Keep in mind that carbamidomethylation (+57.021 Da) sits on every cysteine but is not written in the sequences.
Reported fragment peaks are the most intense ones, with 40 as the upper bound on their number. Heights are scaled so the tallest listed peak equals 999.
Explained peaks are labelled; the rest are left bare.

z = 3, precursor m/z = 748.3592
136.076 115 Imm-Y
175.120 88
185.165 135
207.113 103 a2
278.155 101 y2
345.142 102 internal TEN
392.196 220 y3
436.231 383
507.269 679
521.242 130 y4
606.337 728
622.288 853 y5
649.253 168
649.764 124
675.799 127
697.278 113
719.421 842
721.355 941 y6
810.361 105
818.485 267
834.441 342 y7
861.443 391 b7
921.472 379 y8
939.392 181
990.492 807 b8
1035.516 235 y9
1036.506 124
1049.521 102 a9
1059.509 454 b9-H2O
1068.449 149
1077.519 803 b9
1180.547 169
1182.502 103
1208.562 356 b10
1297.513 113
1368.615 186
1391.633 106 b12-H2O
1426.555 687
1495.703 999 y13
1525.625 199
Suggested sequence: AYVREELESMNSLVTENMK
Probability: 99%
Mods: none
Formula: C94H155N25O34S2
Theoretical neutral mass: 2242.0610 Da
Precursor mass error: -2.3 ppm
Explained intensity: 57%
From protein: Facilitated trehalose transporter Tret1-like (LOC113496359, A0A7E5VSM6)
Species: Trichoplusia ni

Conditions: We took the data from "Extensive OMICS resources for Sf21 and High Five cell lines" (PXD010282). The study's record names Spodoptera frugiperda and Trichoplusia ni. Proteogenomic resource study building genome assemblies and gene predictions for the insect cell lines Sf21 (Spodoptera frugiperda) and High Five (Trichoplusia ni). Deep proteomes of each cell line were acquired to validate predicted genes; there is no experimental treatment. The sample: strain: High Five; material: cells; extract: tryptic peptides, high pH reversed-phase prefractionated; method: MaxQuant Andromeda peak list, HCD FTMS. The proteins were cleaved with trypsin. Peaks come from MaxQuant's processed lists, in which most multiply charged fragments are given as 1+.